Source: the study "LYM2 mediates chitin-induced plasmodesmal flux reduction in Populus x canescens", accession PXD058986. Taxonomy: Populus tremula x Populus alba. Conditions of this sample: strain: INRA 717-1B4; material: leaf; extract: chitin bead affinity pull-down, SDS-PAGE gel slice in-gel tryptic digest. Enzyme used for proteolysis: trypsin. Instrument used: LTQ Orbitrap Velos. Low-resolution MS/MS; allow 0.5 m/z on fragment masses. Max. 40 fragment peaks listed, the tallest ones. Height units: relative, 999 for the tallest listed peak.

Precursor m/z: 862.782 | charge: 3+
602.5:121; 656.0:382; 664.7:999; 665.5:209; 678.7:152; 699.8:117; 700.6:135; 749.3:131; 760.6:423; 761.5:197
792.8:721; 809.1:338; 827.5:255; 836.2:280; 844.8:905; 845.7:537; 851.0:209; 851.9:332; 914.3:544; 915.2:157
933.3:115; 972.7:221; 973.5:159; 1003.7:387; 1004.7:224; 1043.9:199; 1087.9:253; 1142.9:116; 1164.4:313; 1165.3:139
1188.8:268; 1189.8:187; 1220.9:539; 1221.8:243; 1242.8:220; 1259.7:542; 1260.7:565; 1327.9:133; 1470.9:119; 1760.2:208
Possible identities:
1) YPLNEELLTDAPNINESATQIIK | probable
Theoretical neutral mass: 2585.3225 Da | Explained intensity: 54% | Neutral mass: 2585.324 Da | Order not fixed by the main ion series: Y1-L8, T9-D10, P12-N13, N15-E16, S17-A18, Q20-I21
Fragment assignments:
mz,ion
602.5,y5
664.7,y12++
699.8,y13++
760.6,y7
761.5,y7 isotope
792.8,b14++
914.3,b16++
972.7,b8
973.5,b8 isotope
1003.7,y9
1004.7,y9 isotope
1043.9,b19++
1164.4,b21++
1188.8,b10
1189.8,b10 isotope
1220.9,b22++
1242.8,b11-NH3
1259.7,b11
1327.9,y12
1470.9,b13